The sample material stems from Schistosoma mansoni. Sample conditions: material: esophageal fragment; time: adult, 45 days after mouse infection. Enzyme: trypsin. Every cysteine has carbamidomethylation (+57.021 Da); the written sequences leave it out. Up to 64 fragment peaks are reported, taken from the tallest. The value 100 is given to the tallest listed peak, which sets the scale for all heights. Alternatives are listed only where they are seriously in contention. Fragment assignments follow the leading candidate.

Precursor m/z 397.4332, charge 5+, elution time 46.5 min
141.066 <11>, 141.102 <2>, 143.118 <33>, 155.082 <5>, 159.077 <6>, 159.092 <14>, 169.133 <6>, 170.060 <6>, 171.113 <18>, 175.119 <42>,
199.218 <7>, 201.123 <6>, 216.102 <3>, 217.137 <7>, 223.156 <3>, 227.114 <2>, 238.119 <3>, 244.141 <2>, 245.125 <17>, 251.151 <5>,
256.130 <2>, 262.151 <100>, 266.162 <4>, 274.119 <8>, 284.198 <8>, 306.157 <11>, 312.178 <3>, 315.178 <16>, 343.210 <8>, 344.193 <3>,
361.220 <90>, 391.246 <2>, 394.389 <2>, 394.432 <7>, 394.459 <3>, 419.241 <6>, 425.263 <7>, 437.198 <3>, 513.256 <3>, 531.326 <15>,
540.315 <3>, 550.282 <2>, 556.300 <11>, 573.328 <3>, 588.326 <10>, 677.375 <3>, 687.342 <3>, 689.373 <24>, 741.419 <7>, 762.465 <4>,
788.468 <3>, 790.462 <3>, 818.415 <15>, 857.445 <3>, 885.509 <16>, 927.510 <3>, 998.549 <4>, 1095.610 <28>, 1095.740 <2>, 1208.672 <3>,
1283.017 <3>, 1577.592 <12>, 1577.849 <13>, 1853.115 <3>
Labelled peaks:
- 262.151: y2
- 361.220: y3
- 175.119: y1
- 143.118: a2
- 171.113: b2
- 245.125: y2-NH3
- 885.509: y9
- 531.326: y5
- 556.300: int. PAHIH
- 306.157: int. PAH
- 141.066: int. GT-H2O
- 343.210: y3-H2O
- 284.198: b3
- 159.077: int. GT
- 419.241: int. PAHI
- 201.123: int. TV
- 251.151: int. HI
- 155.082: int. PG
- 266.162: int. HK
- 238.119: int. PGT-H2O
- 677.375: b13++
- 344.193: y3-NH3
- 223.156: int. HI-CO
- 788.468: y8
- 437.198: int. MPAH
- 244.141: y2-H2O
- 256.130: int. PGT
Rank 1: IGIMPAHIHKPGTVGIVSR [99%]
Molecular formula: C89H151N27O22S
Calculated mass: 1982.1248 Da
Error: +2.4 ppm
Explained intensity: 64%
Protein's organism: Schistosoma mansoni
Observed mass: 1982.130 Da